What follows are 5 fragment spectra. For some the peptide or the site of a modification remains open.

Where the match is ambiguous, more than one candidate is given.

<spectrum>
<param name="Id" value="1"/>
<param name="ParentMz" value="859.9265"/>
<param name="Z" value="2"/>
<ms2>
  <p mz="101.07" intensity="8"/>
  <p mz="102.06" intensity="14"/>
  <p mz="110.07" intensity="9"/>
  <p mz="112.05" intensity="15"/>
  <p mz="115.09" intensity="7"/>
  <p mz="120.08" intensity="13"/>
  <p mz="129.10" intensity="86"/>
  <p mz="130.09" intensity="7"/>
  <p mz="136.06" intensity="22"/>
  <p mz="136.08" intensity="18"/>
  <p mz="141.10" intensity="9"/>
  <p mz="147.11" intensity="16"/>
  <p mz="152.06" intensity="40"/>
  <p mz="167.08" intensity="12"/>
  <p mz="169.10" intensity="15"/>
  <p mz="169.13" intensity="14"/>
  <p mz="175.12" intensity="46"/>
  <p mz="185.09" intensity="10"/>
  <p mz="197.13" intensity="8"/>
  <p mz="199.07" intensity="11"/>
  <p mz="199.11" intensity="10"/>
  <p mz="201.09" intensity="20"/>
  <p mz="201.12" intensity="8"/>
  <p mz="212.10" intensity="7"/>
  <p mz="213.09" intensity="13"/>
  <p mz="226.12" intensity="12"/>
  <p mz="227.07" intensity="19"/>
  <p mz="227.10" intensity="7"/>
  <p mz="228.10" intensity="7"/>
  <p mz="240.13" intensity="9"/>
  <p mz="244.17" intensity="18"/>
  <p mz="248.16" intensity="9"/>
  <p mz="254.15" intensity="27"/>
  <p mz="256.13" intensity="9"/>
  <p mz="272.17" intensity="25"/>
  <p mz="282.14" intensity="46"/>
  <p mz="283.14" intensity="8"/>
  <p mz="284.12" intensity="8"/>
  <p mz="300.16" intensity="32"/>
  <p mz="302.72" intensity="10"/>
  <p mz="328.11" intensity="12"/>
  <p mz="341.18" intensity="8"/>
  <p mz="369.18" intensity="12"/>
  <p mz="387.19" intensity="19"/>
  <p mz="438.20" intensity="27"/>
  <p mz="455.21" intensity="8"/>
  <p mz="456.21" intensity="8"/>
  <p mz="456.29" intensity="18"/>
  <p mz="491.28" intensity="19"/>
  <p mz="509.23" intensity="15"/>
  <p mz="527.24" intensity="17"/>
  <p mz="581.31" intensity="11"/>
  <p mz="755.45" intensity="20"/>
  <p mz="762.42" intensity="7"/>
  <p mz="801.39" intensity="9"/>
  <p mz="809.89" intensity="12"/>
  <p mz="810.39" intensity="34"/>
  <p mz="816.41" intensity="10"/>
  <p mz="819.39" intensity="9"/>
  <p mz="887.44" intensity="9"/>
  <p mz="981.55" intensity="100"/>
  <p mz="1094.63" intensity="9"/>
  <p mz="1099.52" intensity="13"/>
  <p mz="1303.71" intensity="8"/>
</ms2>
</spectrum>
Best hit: [+42.0106]-ASVSS[+79.9663]ALPEGNKPALR, leaning; or [+42.0106]-ASVS[+79.9663]SALPEGNKPALR, doubtful
The fragments leave the site open.
From protein: Delta-12 fatty acid desaturase (ods, Q7S463)
What each peak is, assuming the first:
102.06: immonium E
175.12: y1
201.09: b2
282.14: b3-H2O
284.12: int PEG
300.16: b3
369.18: b4-H2O
387.19: b4
456.21: b5-H3PO4
456.29: y4
491.28: y9^2
527.24: b6-H3PO4
755.45: y7
981.55: y9
1094.63: y10

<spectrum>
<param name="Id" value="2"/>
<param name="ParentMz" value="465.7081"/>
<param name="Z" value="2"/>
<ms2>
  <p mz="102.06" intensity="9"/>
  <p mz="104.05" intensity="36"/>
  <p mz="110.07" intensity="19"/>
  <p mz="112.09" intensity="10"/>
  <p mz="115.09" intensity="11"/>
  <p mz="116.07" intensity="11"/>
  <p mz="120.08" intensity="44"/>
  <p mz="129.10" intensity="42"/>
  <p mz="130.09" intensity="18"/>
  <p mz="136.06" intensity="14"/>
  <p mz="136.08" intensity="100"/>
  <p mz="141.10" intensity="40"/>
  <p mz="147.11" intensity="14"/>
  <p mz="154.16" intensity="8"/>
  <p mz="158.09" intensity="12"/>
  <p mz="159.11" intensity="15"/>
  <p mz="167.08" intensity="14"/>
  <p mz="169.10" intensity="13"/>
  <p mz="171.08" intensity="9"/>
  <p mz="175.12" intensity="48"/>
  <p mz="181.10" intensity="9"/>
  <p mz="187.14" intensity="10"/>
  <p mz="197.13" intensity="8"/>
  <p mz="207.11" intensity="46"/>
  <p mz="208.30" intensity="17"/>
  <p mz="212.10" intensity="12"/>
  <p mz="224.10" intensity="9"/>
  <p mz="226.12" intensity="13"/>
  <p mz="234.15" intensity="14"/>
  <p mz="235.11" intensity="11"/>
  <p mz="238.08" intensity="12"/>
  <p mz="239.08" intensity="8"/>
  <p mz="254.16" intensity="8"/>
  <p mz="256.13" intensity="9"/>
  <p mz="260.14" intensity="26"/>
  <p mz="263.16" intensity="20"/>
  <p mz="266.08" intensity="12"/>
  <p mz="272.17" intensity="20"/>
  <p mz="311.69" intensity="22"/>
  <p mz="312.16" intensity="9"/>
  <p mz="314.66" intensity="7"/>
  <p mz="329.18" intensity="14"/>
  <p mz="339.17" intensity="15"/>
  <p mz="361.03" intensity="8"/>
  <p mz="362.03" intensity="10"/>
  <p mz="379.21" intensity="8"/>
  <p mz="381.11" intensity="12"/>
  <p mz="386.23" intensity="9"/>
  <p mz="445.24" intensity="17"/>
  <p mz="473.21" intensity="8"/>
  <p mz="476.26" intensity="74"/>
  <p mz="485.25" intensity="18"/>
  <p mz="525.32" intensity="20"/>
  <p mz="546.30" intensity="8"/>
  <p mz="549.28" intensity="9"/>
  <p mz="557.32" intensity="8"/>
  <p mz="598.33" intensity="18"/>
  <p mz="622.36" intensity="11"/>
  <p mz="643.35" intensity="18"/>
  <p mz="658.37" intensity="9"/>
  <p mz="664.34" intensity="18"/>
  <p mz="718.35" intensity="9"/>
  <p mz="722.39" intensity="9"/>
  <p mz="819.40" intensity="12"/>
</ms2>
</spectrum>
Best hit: S[+79.9663]VSTPFGR, confident
Bonds covered: 4 of 7 | From protein: Uncharacterized protein (NCU04018, Q1K611)
What each peak is:
112.09: immonium R-NH3
120.08: immonium F
158.09: y1-NH3
169.10: b2-H3PO4
175.12: y1
239.08: a2
256.13: b3-H3PO4
379.21: y3
476.26: y4
664.34: y6

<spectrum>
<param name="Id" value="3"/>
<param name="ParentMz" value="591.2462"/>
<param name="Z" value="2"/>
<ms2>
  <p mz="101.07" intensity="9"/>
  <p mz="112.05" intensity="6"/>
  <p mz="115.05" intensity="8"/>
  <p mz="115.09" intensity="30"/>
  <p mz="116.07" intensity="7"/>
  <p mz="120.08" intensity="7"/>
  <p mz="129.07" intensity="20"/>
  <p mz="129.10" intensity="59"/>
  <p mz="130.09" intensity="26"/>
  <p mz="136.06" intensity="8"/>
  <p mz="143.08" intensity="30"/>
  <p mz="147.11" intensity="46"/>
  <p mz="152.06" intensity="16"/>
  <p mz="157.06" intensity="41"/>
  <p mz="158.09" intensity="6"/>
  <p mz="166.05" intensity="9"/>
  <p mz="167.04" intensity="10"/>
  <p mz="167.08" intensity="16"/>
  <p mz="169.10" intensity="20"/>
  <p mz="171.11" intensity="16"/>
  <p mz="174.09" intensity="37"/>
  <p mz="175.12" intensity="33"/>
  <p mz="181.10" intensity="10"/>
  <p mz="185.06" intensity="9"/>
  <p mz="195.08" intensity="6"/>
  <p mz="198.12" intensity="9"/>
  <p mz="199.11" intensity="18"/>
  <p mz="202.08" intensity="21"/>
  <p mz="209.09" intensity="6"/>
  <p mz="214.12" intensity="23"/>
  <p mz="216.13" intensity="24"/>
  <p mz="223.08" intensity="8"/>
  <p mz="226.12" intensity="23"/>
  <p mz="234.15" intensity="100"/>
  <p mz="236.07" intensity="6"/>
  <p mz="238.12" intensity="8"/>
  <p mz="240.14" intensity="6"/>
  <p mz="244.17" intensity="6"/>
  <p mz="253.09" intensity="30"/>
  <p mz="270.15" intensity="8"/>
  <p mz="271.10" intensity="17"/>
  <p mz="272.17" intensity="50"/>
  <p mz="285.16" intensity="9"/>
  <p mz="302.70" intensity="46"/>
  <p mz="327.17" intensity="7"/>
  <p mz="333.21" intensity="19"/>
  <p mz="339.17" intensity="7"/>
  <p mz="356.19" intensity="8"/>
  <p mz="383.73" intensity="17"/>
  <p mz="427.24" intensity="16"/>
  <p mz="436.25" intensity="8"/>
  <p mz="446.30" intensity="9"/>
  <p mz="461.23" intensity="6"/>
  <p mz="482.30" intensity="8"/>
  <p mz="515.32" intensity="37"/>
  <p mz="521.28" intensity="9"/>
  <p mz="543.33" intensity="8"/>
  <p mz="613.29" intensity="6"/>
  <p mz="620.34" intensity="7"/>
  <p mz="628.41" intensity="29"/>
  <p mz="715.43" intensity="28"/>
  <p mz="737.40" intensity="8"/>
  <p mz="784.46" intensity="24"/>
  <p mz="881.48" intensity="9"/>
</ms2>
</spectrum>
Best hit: NSS[+79.9663]SLS[+79.9663]LVSK, fairly confident; or NS[+79.9663]SSLS[+79.9663]LVSK, doubtful
The fragments leave the site open.
Bonds covered: 6 of 9 | From protein: non-specific serine/threonine protein kinase (stk-30, Q7RX41)
What each peak is, assuming the first:
129.10: y1-H2O
130.09: y1-NH3
147.11: y1
174.09: a2
185.06: b2-NH3
202.08: b2
216.13: y2-H2O
234.15: y2
271.10: b3-H3PO4
333.21: y3
446.30: y4
515.32: y5-H3PO4
613.29: y5
628.41: y6-H3PO4
715.43: y7-H3PO4

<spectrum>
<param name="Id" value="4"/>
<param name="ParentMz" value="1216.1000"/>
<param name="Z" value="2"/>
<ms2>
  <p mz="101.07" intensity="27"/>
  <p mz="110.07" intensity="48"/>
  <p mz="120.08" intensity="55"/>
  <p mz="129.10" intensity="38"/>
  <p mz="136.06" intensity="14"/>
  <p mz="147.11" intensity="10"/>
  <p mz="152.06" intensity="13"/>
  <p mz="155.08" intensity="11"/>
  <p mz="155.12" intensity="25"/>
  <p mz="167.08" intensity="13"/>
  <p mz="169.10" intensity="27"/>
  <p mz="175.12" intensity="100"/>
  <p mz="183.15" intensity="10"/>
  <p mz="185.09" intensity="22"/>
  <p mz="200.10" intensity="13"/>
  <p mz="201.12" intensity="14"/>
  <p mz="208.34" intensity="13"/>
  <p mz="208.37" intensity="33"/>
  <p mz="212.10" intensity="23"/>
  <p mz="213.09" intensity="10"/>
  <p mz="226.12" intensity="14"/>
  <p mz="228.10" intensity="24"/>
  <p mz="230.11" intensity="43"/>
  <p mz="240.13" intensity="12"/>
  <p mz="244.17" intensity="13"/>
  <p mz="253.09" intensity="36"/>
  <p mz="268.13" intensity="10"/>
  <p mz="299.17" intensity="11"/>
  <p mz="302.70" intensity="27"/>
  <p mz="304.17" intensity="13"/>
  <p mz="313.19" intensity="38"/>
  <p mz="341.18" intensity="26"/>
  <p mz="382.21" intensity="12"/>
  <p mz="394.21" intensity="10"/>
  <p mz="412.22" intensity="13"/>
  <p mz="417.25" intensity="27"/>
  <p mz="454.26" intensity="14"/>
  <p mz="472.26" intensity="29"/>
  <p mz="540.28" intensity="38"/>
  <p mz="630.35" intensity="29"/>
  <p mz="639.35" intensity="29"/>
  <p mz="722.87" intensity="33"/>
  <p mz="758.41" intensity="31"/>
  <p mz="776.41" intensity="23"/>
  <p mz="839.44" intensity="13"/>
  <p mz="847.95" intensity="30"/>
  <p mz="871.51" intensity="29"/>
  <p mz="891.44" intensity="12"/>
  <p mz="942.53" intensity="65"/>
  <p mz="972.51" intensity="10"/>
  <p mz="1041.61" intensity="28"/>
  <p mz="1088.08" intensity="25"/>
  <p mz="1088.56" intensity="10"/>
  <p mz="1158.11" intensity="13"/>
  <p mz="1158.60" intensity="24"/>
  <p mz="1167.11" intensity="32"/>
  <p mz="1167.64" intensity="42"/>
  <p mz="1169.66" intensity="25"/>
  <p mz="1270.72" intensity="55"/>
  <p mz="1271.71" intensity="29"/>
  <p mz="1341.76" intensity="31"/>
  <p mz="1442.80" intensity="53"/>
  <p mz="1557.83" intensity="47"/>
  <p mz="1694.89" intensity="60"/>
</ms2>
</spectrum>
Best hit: SAS[+79.9663]IAQVHDTATQVALQNVIER, fairly confident; or S[+79.9663]ASIAQVHDTATQVALQNVIER, doubtful
The fragments leave the site open.
Bonds covered: 14 of 21 | From protein: 26S proteasome regulatory subunit RPN2 (rpn-2, Q7S0G3)
What each peak is, assuming the first:
101.07: immonium Q
110.07: immonium H
175.12: y1
200.10: int AQ
212.10: int TQ-H2O
228.10: b3-H3PO4
230.11: int TQ
253.09: int HD
299.17: int AQV
304.17: y2
313.19: int IAQ
341.18: b4-H3PO4
412.22: b5-H3PO4
417.25: y3
540.28: b6-H3PO4
630.35: y5
639.35: b7-H3PO4
758.41: y6
776.41: b8-H3PO4
839.44: y15-NH3^2
847.95: y15^2
871.51: y7
891.44: b9-H3PO4
942.53: y8
1041.61: y9
1088.08: y20-H3PO4^2
1167.11: precursor-H3PO4^2
1169.66: y10
1270.72: y11
1341.76: y12
1442.80: y13
1557.83: y14
1694.89: y15

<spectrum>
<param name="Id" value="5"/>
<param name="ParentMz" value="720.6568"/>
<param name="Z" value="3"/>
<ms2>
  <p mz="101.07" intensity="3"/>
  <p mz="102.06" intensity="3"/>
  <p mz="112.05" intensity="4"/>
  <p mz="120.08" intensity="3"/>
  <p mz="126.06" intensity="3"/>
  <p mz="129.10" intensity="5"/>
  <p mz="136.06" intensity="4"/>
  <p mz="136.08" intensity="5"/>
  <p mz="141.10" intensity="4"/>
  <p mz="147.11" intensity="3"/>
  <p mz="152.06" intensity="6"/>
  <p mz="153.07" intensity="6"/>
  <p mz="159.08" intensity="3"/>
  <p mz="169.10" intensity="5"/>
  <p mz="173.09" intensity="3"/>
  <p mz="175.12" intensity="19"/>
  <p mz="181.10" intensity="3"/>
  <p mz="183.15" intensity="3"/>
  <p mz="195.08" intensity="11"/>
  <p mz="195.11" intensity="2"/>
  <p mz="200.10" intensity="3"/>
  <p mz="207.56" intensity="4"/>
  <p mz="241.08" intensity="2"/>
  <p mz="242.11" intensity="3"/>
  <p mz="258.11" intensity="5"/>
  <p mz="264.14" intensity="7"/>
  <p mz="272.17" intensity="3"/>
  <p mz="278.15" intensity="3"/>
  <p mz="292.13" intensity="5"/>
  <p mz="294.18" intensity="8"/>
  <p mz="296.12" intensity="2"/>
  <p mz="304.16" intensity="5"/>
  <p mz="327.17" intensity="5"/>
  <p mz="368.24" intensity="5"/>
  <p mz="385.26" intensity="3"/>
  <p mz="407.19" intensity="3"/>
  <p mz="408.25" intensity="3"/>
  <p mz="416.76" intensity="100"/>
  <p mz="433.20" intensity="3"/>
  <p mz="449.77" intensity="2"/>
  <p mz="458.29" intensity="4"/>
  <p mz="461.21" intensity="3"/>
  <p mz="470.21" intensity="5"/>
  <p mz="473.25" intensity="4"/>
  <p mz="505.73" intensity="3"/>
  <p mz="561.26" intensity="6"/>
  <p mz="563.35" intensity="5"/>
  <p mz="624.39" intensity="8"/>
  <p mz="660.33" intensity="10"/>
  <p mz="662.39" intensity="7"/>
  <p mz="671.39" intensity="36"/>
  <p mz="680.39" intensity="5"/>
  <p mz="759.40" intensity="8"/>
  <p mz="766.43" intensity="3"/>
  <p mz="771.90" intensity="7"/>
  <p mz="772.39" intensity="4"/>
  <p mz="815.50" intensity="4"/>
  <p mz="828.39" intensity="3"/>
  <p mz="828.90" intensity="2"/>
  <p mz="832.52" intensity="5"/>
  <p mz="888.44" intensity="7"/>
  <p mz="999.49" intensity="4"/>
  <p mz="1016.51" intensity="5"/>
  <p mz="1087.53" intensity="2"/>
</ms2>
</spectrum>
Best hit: [+42.0106]-ST[+79.9663]PPPPDSATAQEVVQEER, tentative; or [+42.0106]-S[+79.9663]TPPPPDSATAQEVVQEER, doubtful; or [+42.0106]-STPPPPDS[+79.9663]ATAQEVVQEER, doubtful; or [+42.0106]-STPPPPDSAT[+79.9663]AQEVVQEER, doubtful
The fragments leave the site open.
From protein: WW domain-containing protein (NCU00060, U9W355)
What each peak is, assuming the first:
101.07: immonium Q
102.06: a1
175.12: y1
304.16: y2
407.19: b4-H3PO4
433.20: y3
561.26: y4
660.33: y5
759.40: y6
828.39: y15^2
888.44: y7
1087.53: y9

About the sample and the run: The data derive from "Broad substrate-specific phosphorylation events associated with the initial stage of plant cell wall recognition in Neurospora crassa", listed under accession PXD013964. The analysed material came from Neurospora crassa. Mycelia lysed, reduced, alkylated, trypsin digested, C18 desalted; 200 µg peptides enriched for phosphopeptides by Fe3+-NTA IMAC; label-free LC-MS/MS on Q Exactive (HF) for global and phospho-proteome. Peptides were produced with trypsin as the protease.